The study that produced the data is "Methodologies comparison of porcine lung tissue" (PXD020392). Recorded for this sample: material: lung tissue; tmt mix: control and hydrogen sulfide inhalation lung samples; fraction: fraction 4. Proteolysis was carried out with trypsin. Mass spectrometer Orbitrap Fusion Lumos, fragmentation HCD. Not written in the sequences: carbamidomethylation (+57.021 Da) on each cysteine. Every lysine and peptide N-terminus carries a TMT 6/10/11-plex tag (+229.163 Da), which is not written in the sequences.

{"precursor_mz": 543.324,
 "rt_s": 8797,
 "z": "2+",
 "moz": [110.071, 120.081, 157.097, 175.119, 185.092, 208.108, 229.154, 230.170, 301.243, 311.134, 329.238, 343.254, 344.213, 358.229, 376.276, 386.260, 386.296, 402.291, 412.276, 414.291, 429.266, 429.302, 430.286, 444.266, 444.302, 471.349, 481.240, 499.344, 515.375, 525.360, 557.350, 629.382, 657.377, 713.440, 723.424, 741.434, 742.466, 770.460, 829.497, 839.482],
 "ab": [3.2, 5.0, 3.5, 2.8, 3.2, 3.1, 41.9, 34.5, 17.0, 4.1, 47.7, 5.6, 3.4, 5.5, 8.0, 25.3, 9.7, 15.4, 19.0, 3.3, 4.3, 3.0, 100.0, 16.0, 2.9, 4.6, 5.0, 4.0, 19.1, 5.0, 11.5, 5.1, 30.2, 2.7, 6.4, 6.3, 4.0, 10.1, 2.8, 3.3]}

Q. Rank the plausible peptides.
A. GAADLLSPL
Posterior probability: 98%

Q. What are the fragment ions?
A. [(229.154, "y2"), (230.170, "tag ion"), (657.377, "b5"), (770.460, "b6"), (358.229, "b2"), (629.382, "a5"), (429.266, "b3"), (742.466, "a6"), (839.482, "b7-H2O")]

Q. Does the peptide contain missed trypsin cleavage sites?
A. The peptide contains none.

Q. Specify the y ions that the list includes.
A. y2.